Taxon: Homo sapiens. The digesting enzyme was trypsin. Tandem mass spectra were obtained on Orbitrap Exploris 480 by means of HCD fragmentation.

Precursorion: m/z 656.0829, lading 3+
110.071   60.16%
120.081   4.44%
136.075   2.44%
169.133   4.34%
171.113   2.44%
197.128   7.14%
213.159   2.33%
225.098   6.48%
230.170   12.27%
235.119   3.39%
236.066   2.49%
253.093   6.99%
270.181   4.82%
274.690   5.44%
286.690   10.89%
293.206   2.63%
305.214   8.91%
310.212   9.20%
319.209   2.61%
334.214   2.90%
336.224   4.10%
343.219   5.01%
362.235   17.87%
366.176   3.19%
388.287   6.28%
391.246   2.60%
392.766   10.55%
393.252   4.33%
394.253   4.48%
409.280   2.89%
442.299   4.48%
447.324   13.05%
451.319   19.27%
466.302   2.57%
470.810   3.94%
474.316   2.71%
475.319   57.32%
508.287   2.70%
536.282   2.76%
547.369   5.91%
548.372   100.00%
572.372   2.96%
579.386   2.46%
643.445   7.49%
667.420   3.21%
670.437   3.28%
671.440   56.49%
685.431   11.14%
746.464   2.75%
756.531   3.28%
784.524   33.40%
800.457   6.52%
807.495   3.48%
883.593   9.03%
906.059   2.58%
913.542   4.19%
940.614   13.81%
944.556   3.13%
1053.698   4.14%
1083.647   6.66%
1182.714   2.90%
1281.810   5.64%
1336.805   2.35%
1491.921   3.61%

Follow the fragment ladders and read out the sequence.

Charge 3+ and m/z 656.0829 put the neutral mass of the precursor at 1965.227 Da.

In the y series, reading runs from the C-terminus and begins at water plus a proton (19.018):
y1 451.319: +432.301 = K(+304.21)
y2 548.372: +97.053 = P
y3 685.431: +137.059 = H
y4 800.457: +115.026 = D
y5 913.542: +113.085 = L/I
y7 1083.647: +170.105 = tentatively A + V, or G + L/I, order unknown
y8 1182.714: +99.067 = V
y? 1491.921: +309.207 = residues not identified by this step
Between the last y ion and the whole peptide (MH+): 474.31 = tentatively A + V, or G + L/I, after taking off the terminal +304.21, order unknown

From a start of one proton (1.007), the b ions read from the N-terminal end:
b1 362.235: +361.228 = G with the terminal +304.21
b2 475.319: +113.084 = L/I
b3 572.372: +97.053 = P
b4 671.440: +99.068 = V
b5 784.524: +113.084 = L/I
b6 883.593: +99.069 = V
b7 940.614: +57.021 = G
b8 1053.698: +113.084 = L/I
b10 1281.810: +228.112 = tentatively D + L/I, or E + V, or M + P, order unknown
From the end of the b ladder to the whole peptide (MH+, less water): 666.41 = residues not identified by this step

Match: (tmtpro)-GIPVLVGLLDHPK(tmtpro), calculated mass 1965.227 Da. The mass differences alone cannot distinguish L from I.

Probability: 99%
Annotated peaks: 110.071 imm H | 169.133 int PV-CO | 171.113 int GL | 197.128 int PV | 213.159 int VL | 225.098 int DH-CO | 235.119 int HP | 253.093 int DH | 270.181 int LVG | 274.690 y2++ | 305.214 whole tag | 310.212 int IPV | 343.219 y3++ | 362.235 b1+ | 366.176 int LDH | 409.280 int PVLV | 447.324 a2+ | 451.319 y1+ | 466.302 int PVLVG | 475.319 b2+ | 548.372 y2+ | 572.372 b3+ | 579.386 int PVLVGL | 643.445 a4+ | 667.420 y3-H2O+ | 671.440 b4+ | 685.431 y3+ | 746.464 y11++ | 756.531 a5+ | 784.524 b5+ | 800.457 y4+ | 883.593 b6+ | 913.542 y5+ | 940.614 b7+ | 1053.698 b8+ | 1083.647 y7+ | 1182.714 y8+ | 1281.810 b10+ | 1491.921 y11+